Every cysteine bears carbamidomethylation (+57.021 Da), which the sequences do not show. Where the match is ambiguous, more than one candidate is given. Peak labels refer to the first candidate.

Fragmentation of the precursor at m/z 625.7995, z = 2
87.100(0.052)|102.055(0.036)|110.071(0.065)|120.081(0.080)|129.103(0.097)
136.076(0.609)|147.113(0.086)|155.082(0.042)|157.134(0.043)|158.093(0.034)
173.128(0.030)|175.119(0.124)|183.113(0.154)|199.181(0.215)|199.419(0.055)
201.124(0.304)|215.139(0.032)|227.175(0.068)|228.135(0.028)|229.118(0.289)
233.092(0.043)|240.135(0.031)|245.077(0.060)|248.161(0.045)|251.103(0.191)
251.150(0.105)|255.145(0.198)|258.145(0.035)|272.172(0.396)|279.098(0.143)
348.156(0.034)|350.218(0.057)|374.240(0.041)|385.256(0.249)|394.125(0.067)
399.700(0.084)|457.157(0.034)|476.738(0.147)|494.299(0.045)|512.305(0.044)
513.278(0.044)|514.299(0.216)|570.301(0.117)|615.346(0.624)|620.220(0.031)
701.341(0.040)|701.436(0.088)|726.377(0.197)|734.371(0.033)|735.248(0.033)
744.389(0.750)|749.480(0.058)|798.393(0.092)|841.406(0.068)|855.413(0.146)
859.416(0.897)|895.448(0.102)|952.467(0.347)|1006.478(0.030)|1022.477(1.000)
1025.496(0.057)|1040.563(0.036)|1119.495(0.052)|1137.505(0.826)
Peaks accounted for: 175.119 y1 +R; 272.172 y2 +P; 385.256 y3 +I; 514.299 y4 +E; 615.346 y5 +T; 744.389 y6 +E; 859.416 y7 +D; 1022.477 y8 +Y; 1137.505 y9 +D; 229.118 b2 +ID; 158.093 y1-NH3; 255.145 y2-NH3; 726.377 y6-H2O; 841.406 y7-H2O; 1119.495 y9-H2O; 201.124 a2; 245.077 DE internal; 251.103 DY-CO internal; 279.098 DY internal; 394.125 DYD internal; 102.055 imm E; 136.076 imm Y
Candidates:
1. IDYDETEIPR (high, 99%)
Mods: none
Cleavages seen: 9 of 9
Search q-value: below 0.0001
Order taken from the database: none

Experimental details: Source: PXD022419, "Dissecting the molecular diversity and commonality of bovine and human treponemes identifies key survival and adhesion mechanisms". Experimental condition: organism: Treponema phagedenis; material: cell pellet. The proteins had been digested by trypsin. Run on Q Exactive.